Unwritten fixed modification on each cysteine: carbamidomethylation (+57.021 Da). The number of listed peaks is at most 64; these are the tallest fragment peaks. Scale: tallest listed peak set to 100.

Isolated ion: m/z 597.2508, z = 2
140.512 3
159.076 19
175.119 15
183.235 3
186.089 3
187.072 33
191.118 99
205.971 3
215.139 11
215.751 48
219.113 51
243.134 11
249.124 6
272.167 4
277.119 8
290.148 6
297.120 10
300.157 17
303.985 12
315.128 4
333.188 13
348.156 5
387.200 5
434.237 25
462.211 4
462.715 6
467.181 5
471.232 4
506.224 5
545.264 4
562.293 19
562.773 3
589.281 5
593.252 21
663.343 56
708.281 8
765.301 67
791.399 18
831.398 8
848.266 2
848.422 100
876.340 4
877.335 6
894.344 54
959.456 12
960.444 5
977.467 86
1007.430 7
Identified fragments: 175.119 = y1, 290.148 = y2, 506.224 = y4, 593.252 = y5, 708.281 = y6, 765.301 = y7, 894.344 = y8, 1007.430 = y9, 187.072 = b2, 300.157 = b3, 876.340 = y8-H2O, 159.076 = a2
Best candidate: DALEGDSSEDR (secure, 99%)
Mods: none | Precursor error: +2.2 ppm | Matched intensity: 28% | Cleavages seen: 8 of 10 | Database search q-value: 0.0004 | Precursor neutral mass: 1192.487 Da | Specificity: one end was not made by the enzyme

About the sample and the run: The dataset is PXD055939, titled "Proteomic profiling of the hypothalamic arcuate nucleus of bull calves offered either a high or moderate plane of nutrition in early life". The biological material was derived from Bos taurus. Recorded for this sample: material: hypothalamic arcuate nucleus. The digestion used trypsin. The measurements used Q Exactive HF as the mass spectrometer and HCD for fragmentation.